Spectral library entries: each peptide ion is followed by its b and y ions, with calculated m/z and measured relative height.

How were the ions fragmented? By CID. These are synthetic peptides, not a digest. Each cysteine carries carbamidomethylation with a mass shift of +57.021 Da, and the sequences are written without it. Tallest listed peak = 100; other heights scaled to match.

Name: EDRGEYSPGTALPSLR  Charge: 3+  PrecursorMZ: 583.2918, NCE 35
175.1190 | 1 <y1+>
188.1212 | 1 <y3++>
201.0926 | 1 <b3++>
236.6475 | 5 <y4++>
245.0768 | 1 <b2+>
288.2030 | 1 <y2+>
293.1896 | 2 <y5++>
294.1246 | 1 <b5++>
328.7081 | 1 <y6++>
375.2350 | 3 <y3+>
379.2320 | 2 <y7++>
401.1779 | 2 <b3+>
419.1723 | 9 <b7++>
456.2691 | 57 <y9++>
458.1994 | 5 <b4+>
467.6987 | 8 <b8++>
472.2878 | 100 <y4+>
496.2094 | 10 <b9++>
499.7851 | 4 <y10++>
546.7333 | 27 <b10++>
585.3719 | 2 <y5+>
587.2420 | 1 <b5+>
638.7938 | 68 <b12++>
656.4090 | 14 <y6+>
674.3488 | 2 <y13++>
687.3203 | 3 <b13++>
750.3053 | 7 <b6+>
752.3994 | 5 <y14++>
757.4567 | 6 <y7+>
787.3783 | 2 <b15++>
814.4781 | 4 <y8+>
837.3373 | 42 <b7+>
911.5309 | 3 <y9+>
934.3901 | 1 <b8+>
991.4116 | 1 <b9+>
998.5629 | 1 <y10+>
1092.4592 | 1 <b10+>
1163.4963 | 2 <b11+>
1276.5804 | 1 <b12+>

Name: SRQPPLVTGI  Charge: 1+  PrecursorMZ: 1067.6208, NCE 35
372.1990 | 14 <b3+>
389.2395 | 1 <y4+>
469.2518 | 1 <b4+>
502.3235 | 1 <y5+>
566.3045 | 1 <b5+>
599.3763 | 8 <y6+>
679.3886 | 6 <b6+>
696.4291 | 100 <y7+>
778.4570 | 5 <b7+>
824.4876 | 4 <y8+>
879.5047 | 4 <b8+>
936.5261 | 11 <b9+>
980.5887 | 3 <y9+>

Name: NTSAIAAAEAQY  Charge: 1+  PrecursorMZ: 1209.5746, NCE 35
374.1670 | 1 <b4+>
381.1768 | 1 <y3+>
487.2511 | 3 <b5+>
510.2195 | 1 <y4+>
558.2882 | 5 <b6+>
581.2566 | 2 <y5+>
629.3253 | 14 <b7+>
652.2937 | 9 <y6+>
700.3624 | 21 <b8+>
723.3308 | 13 <y7+>
829.4050 | 62 <b9+>
836.4149 | 6 <y8+>
900.4421 | 100 <b10+>
907.4520 | 2 <y9+>
994.4840 | 4 <y10+>
1028.5007 | 91 <b11+>
1095.5317 | 3 <y11+>

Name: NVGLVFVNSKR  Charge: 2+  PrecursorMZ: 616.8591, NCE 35
175.1190 | 1 <y1+>
214.1186 | 16 <b2+>
271.1401 | 23 <b3+>
302.1823 | 1 <y5++>
303.2139 | 4 <y2+>
375.7165 | 3 <y6++>
384.2242 | 21 <b4+>
390.2459 | 28 <y3+>
425.2507 | 5 <y7++>
481.7927 | 5 <y8++>
483.2926 | 11 <b5+>
504.2889 | 21 <y4+>
510.3035 | 100 <y9++>
559.8376 | 16 <y10++>
603.3573 | 21 <y5+>
630.3610 | 4 <b6+>
729.4294 | 4 <b7+>
750.4257 | 81 <y6+>
843.4723 | 3 <b8+>
849.4941 | 70 <y7+>
930.5043 | 1 <b9+>
962.5782 | 8 <y8+>
1019.5997 | 52 <y9+>
1058.5994 | 5 <b10+>
1118.6681 | 1 <y10+>

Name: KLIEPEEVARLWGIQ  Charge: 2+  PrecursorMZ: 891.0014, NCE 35
260.1605 | 1 <y2+>
317.1819 | 1 <y3+>
355.2704 | 3 <b3+>
420.2291 | 1 <b7++>
422.2454 | 1 <y7++>
484.3130 | 11 <b4+>
503.2613 | 4 <y4+>
505.2819 | 1 <b9++>
536.3009 | 1 <y9++>
581.3657 | 1 <b5+>
583.3324 | 1 <b10++>
616.3453 | 3 <y5+>
639.8745 | 2 <b11++>
649.3486 | 6 <y11++>
710.4083 | 6 <b6+>
713.8699 | 1 <y12++>
732.9141 | 26 <b12++>
761.4248 | 16 <b13++>
772.4464 | 9 <y6+>
817.9669 | 62 <b14++>
826.9540 | 9 <y14++>
839.4509 | 8 <b7+>
843.4835 | 14 <y7+>
938.5193 | 5 <b8+>
942.5519 | 10 <y8+>
1009.5565 | 5 <b9+>
1071.5946 | 9 <y9+>
1165.6576 | 7 <b10+>
1200.6372 | 3 <y10+>
1278.7416 | 12 <b11+>
1297.6899 | 100 <y11+>
1426.7325 | 20 <y12+>
1464.8209 | 4 <b12+>
1521.8424 | 2 <b13+>
1539.8165 | 13 <y13+>
1634.9265 | 5 <b14+>
1652.9006 | 5 <y14+>

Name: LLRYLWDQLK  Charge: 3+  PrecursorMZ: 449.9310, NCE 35
147.1128 | 1 <y1+>
192.1419 | 1 <b3++>
227.1754 | 7 <b2+>
252.1448 | 1 <y4++>
260.1969 | 6 <y2+>
273.6736 | 1 <b4++>
330.2156 | 20 <b5++>
345.1845 | 23 <y5++>
383.2765 | 6 <b3+>
388.2554 | 5 <y3+>
401.7265 | 5 <y6++>
423.2552 | 46 <b6++>
480.7687 | 7 <b7++>
483.2582 | 1 <y7++>
503.2824 | 54 <y4+>
544.7980 | 2 <b8++>
546.3398 | 12 <b4+>
561.3087 | 100 <y8++>
601.3400 | 4 <b9++>
617.8508 | 68 <y9++>
659.4239 | 26 <b5+>
689.3617 | 61 <y5+>
802.4457 | 1 <y6+>
845.5032 | 1 <b6+>
960.5302 | 1 <b7+>
965.5091 | 1 <y7+>
1088.5887 | 1 <b8+>

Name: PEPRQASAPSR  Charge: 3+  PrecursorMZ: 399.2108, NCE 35
175.1190 | 1 <y1+>
180.1055 | 1 <y3++>
215.6241 | 1 <y4++>
227.1026 | 10 <b2+>
240.6319 | 1 <b4++>
259.1401 | 1 <y5++>
262.1510 | 1 <y2+>
294.6586 | 1 <y6++>
304.6612 | 1 <b5++>
324.1554 | 1 <b3+>
340.1797 | 1 <b6++>
359.2037 | 3 <y3+>
383.6957 | 1 <b7++>
419.2143 | 1 <b8++>
430.2408 | 1 <y4+>
436.7385 | 1 <y8++>
467.7407 | 1 <b9++>
480.2565 | 1 <b4+>
485.2649 | 100 <y9++>
511.2567 | 1 <b10++>
517.2729 | 1 <y5+>
549.7861 | 6 <y10++>
588.3100 | 1 <y6+>
608.3151 | 1 <b5+>
679.3522 | 1 <b6+>
716.3686 | 1 <y7+>
766.3842 | 1 <b7+>
837.4213 | 1 <b8+>

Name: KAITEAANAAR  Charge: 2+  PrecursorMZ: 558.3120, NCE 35
175.1190 | 3 <y1+>
200.1394 | 6 <b2+>
246.1561 | 3 <y2+>
272.1605 | 1 <b5++>
287.1588 | 1 <y6++>
307.6790 | 1 <b6++>
313.2234 | 15 <b3+>
317.1932 | 4 <y3+>
343.1976 | 1 <b7++>
400.2191 | 1 <b8++>
402.2039 | 1 <y8++>
414.2711 | 11 <b4+>
431.2361 | 14 <y4+>
435.7376 | 1 <b9++>
458.7460 | 1 <y9++>
494.2645 | 1 <y10++>
502.2732 | 28 <y5+>
543.3137 | 16 <b5+>
573.3104 | 52 <y6+>
614.3508 | 12 <b6+>
685.3879 | 9 <b7+>
702.3529 | 44 <y7+>
799.4308 | 2 <b8+>
803.4006 | 100 <y8+>
870.4680 | 3 <b9+>
916.4847 | 65 <y9+>
941.5051 | 7 <b10+>
987.5218 | 71 <y10+>

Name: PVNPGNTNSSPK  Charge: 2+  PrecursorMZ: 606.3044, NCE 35
197.1284 | 11 <b2+>
244.1656 | 3 <y2+>
311.1714 | 38 <b3+>
331.1976 | 2 <y3+>
374.1852 | 1 <y7++>
402.6960 | 1 <y8++>
408.2242 | 1 <b4+>
418.2296 | 1 <y4+>
451.2223 | 12 <y9++>
465.2456 | 1 <b5+>
508.2438 | 41 <y10++>
532.2725 | 2 <y5+>
557.7780 | 1 <y11++>
579.2885 | 2 <b6+>
633.3203 | 4 <y6+>
680.3362 | 1 <b7+>
747.3632 | 3 <y7+>
794.3792 | 1 <b8+>
804.3846 | 6 <y8+>
881.4112 | 1 <b9+>
901.4374 | 100 <y9+>
968.4432 | 2 <b10+>
1015.4803 | 53 <y10+>
1065.4960 | 1 <b11+>
1114.5487 | 2 <y11+>

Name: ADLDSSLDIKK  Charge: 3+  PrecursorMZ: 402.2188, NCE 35
138.1075 | 1 <y2++>
147.1128 | 1 <y1+>
187.0713 | 20 <b2+>
194.6496 | 1 <y3++>
252.1630 | 1 <y4++>
275.2078 | 1 <y2+>
300.1554 | 3 <b3+>
308.7050 | 1 <y5++>
352.2211 | 4 <y6++>
388.2918 | 2 <y3+>
395.7371 | 37 <y7++>
415.1823 | 1 <b4+>
453.2505 | 26 <y8++>
502.2144 | 4 <b5+>
503.3188 | 3 <y4+>
509.7926 | 100 <y9++>
529.7719 | 1 <b10++>
567.3060 | 26 <y10++>
589.2464 | 1 <b6+>
616.4028 | 1 <y5+>
702.3304 | 1 <b7+>
703.4349 | 1 <y6+>
790.4669 | 1 <y7+>
817.3574 | 1 <b8+>
905.4938 | 1 <y8+>
930.4415 | 1 <b9+>

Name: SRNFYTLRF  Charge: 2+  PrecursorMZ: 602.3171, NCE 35
166.0863 | 1 <y1+>
244.1404 | 7 <b2+>
253.1295 | 5 <b4++>
322.1874 | 15 <y2+>
350.1949 | 2 <y5++>
358.1833 | 5 <b3+>
385.1850 | 4 <b6++>
435.2714 | 10 <y3+>
505.2518 | 20 <b4+>
519.7776 | 100 <b8++>
536.3191 | 20 <y4+>
558.8011 | 7 <y8++>
668.3151 | 14 <b5+>
699.3824 | 24 <y5+>
769.3628 | 17 <b6+>
846.4509 | 19 <y6+>
882.4468 | 26 <b7+>
960.4938 | 35 <y7+>
1038.5480 | 2 <b8+>
1116.5948 | 1 <y8+>

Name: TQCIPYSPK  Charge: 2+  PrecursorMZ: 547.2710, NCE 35
230.1135 | 26 <b2+>
244.1656 | 4 <y2+>
296.1605 | 1 <y5++>
331.1976 | 5 <y3+>
352.7025 | 1 <y6++>
390.1442 | 13 <b3+>
432.7178 | 2 <y7++>
494.2609 | 1 <y4+>
496.7471 | 4 <y8++>
503.2282 | 20 <b4+>
591.3137 | 66 <y5+>
600.2810 | 1 <b5+>
704.3978 | 21 <y6+>
763.3444 | 3 <b6+>
850.3763 | 4 <b7+>
864.4284 | 100 <y7+>
947.4291 | 1 <b8+>
992.4870 | 1 <y8+>